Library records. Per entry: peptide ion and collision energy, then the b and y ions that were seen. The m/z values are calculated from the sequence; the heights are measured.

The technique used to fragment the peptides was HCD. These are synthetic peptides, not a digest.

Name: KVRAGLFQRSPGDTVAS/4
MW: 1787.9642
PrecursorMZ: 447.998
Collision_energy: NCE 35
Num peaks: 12
106.050 32 y1
177.087 13 y2
386.745 1 b7(2+)
471.597 11 b13(3+)
505.279 4 b14(3+)
528.825 3 b9(2+)
572.341 3 b10(2+)
625.414 1 b6
649.378 4 b12(2+)
706.891 100 b13(2+)
757.415 33 b14(2+)
806.950 6 b15(2+)

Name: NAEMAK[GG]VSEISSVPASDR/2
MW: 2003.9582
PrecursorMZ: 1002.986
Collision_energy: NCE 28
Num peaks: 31
175.119 8 y1
186.087 15 b2
315.130 13 b3
377.178 4 y3
446.170 10 b4
448.215 2 y4
517.208 13 b5
545.268 100 y5
644.336 6 y6
731.368 11 y7
744.886 4 y13(2+)
759.345 16 b6
780.405 4 y14(2+)
818.400 38 y8
845.925 7 y15(2+)
858.414 20 b7
910.446 5 y16(2+)
931.484 15 y9
945.446 7 b8
945.965 13 y17(2+)
1060.527 18 y10
1074.488 5 b9
1147.559 77 y11
1187.573 9 b10
1246.627 50 y12
1274.604 4 b11
1361.637 3 b12
1460.705 12 b13
1488.765 17 y13
1559.802 9 y14
1690.843 3 y15

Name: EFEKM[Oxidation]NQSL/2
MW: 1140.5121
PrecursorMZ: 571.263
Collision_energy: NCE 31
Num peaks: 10
132.102 56 y1
219.134 100 y2
277.118 26 b2
398.171 10 b6(2+)
462.200 6 b7(2+)
608.271 5 y5
736.366 27 y6
795.334 16 b6
865.408 32 y7
923.393 9 b7

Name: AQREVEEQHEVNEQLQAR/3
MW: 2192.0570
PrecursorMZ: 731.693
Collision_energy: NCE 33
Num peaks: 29
175.119 13 y1
200.103 4 b2
246.156 7 y2
357.182 4 b6(2+)
374.215 9 y3
485.247 2 b4
485.733 6 b8(2+)
487.299 11 y4
554.263 59 b9(2+)
584.315 6 b5
612.310 30 y10(2+)
615.357 17 y5
618.784 100 b10(2+)
668.318 31 b11(2+)
676.339 4 y11(2+)
713.358 26 b6
725.339 15 b12(2+)
744.400 11 y6
789.861 13 b13(2+)
842.400 43 b7
853.890 11 b14(2+)
858.443 70 y7
910.432 6 b15(2+)
957.511 74 y8
970.459 70 b8
1086.554 50 y9
1107.518 7 b9
1223.613 11 y10
1236.560 2 b10

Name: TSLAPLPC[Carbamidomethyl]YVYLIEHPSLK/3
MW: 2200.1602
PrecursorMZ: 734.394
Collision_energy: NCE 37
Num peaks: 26
147.113 13 y1
189.087 54 b2
260.197 9 y2
302.171 47 b3
347.229 13 y3
373.208 17 b4
412.237 3 y7(2+)
444.282 100 y4
470.261 1 b5
581.341 39 y5
583.345 4 b6
681.377 3 y11(2+)
710.383 33 y6
761.392 9 y12(2+)
809.919 29 y13(2+)
823.467 41 y7
840.428 3 b8
866.461 4 y14(2+)
914.987 1 y15(2+)
936.551 36 y8
1099.615 66 y9
1198.683 28 y10
1361.746 28 y11
1521.777 9 y12
1618.830 17 y13
1620.834 8 b14

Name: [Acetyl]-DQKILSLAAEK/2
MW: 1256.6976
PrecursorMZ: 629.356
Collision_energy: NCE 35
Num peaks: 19
147.113 35 y1
276.155 26 y2
286.103 24 b2
347.193 39 y3
364.203 2 b6(2+)
414.198 18 b3
418.230 37 y4
486.808 11 y9(2+)
527.282 41 b4
531.314 19 y5
550.837 5 y10(2+)
618.346 59 y6
640.366 8 b5
727.398 6 b6
731.430 100 y7
840.483 4 b7
844.514 87 y8
911.520 2 b8
972.609 20 y9

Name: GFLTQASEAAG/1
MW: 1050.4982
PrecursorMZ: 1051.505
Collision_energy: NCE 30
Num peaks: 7
205.097 49 b2
318.181 100 b3
419.229 72 b4
547.287 25 b5
618.325 58 b6
705.357 21 b7
905.436 28 b9

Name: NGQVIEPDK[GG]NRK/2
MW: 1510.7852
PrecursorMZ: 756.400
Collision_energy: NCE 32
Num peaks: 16
147.113 9 y1
172.072 7 b2
300.130 65 b3
399.199 31 b4
417.257 5 y3
436.241 10 y6(2+)
512.283 6 b5
557.304 9 y8(2+)
606.838 6 y9(2+)
641.325 6 b6
659.395 19 y4
699.378 11 y11(2+)
871.474 100 y6
1000.517 69 y7
1113.601 75 y8
1212.670 31 y9

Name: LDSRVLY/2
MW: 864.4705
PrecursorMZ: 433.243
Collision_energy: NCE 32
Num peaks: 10
182.081 29 y1
229.118 9 b2
236.629 2 b4(2+)
295.165 4 y2
472.251 22 b4
550.335 3 y4
571.320 28 b5
637.367 89 y5
684.404 17 b6
752.394 100 y6

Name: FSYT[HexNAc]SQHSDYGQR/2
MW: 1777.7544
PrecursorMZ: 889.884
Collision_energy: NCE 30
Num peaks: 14
235.108 15 b2
303.178 4 y2
360.199 18 y3
398.171 7 b3
431.694 6 y7(2+)
523.262 100 y4
539.239 24 y9(2+)
638.289 20 y5
725.321 73 y6
862.380 91 y7
990.439 29 y8
1054.448 9 b7
1077.471 61 y9
1419.570 1 b10